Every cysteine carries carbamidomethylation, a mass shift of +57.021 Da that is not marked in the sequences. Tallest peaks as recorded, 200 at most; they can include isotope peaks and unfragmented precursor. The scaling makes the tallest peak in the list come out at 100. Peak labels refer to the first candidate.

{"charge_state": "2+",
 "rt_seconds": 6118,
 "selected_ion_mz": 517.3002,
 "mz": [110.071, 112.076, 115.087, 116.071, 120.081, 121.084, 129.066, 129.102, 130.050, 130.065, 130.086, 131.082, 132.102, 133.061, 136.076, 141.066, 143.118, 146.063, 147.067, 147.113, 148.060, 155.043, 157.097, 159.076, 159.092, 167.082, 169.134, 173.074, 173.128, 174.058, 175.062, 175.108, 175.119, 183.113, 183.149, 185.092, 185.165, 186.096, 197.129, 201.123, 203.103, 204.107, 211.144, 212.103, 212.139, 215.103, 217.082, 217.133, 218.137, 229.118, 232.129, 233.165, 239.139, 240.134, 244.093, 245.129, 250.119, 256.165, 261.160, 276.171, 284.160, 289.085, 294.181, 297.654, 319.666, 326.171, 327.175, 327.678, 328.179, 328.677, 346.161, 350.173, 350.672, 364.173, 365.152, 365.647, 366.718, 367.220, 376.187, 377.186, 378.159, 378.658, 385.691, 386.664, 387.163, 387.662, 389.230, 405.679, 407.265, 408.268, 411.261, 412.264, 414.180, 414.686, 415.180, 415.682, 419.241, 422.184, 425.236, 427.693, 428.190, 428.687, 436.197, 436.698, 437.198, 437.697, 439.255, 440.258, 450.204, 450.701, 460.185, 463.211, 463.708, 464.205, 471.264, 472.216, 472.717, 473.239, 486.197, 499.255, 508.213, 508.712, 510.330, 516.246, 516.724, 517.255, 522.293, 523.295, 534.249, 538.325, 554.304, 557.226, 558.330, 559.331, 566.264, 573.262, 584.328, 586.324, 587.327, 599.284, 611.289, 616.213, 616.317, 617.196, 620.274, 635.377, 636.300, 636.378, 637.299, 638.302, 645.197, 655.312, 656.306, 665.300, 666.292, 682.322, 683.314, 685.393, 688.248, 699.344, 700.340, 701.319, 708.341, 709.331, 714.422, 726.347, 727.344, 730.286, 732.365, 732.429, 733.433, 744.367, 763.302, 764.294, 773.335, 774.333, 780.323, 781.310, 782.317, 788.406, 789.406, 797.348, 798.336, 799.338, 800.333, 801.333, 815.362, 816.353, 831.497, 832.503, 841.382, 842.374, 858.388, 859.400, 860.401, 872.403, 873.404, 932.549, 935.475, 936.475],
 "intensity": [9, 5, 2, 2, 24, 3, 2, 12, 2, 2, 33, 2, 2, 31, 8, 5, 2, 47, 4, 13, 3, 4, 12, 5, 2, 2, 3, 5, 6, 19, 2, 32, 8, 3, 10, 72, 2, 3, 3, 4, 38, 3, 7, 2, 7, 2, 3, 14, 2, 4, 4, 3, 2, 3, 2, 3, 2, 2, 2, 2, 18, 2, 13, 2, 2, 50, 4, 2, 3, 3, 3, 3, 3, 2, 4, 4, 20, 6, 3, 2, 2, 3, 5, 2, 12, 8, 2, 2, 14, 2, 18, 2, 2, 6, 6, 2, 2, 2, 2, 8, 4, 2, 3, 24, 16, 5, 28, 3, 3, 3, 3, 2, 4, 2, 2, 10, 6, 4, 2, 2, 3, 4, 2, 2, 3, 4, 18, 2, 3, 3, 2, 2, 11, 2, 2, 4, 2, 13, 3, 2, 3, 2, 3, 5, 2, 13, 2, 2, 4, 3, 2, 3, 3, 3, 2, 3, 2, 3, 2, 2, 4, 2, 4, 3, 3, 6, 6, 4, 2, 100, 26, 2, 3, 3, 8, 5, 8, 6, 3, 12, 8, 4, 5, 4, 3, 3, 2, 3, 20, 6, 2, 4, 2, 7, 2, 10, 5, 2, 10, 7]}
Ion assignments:
m/z 120.081: imm. F
m/z 121.084: imm. F iso1
m/z 129.102: y1-H2O
m/z 130.086: y1-NH3
m/z 147.113: y1
m/z 169.134: int. VP-CO
m/z 173.128: int. TV-CO
m/z 175.108: a2
m/z 183.113: int. TV-H2O
m/z 183.149: int. PL-CO
m/z 185.092: b2-H2O
m/z 186.096: b2-H2O iso1
m/z 197.129: int. VP
m/z 201.123: int. TV
m/z 203.103: b2
m/z 204.107: b2 iso1
m/z 211.144: int. PL
m/z 229.118: int. LD
m/z 233.165: int. LF-CO
m/z 261.160: int. LF
m/z 276.171: y2-H2O
m/z 284.160: b3-H2O
m/z 294.181: y2
m/z 326.171: int. PLD
m/z 327.175: int. PLD iso1
m/z 366.718: y6++
m/z 367.220: y6++ iso1
m/z 376.187: int. DLF
m/z 407.265: y3
m/z 408.268: y3 iso1
m/z 411.261: int. TVPL
m/z 412.264: int. TVPL iso1
m/z 439.255: int. PLDL
m/z 440.258: int. PLDL iso1
m/z 522.293: y4
m/z 523.295: y4 iso1
m/z 586.324: int. PLDLF
m/z 587.327: int. PLDLF iso1
m/z 635.377: y5
m/z 636.378: y5 iso1
m/z 714.422: y6-H2O
m/z 732.429: y6
m/z 733.433: y6 iso1
m/z 831.497: y7
m/z 832.503: y7 iso1
m/z 932.549: y8
Match: TTVPLDLFK, secure
Mods: none; Elemental formula: C49H80N10O14; Calculated monoisotopic mass: 1032.5855 Da; Mass error: +0.3 ppm; Explained intensity: 49%; Bonds covered: 8 of 8; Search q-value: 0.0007; Protein: C2 calcium dependent domain containing 2 (C2CD2, A0AAA9SD03); Neutral mass: 1032.586 Da; Order not shown by the fragments: none

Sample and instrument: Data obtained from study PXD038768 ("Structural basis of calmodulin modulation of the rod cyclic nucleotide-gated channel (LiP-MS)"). Organism of origin: Bos taurus. Sample details: material: rod outer segment membranes. Protease: trypsin. The mass spectrometer used was Orbitrap Exploris 480, with HCD as the fragmentation method.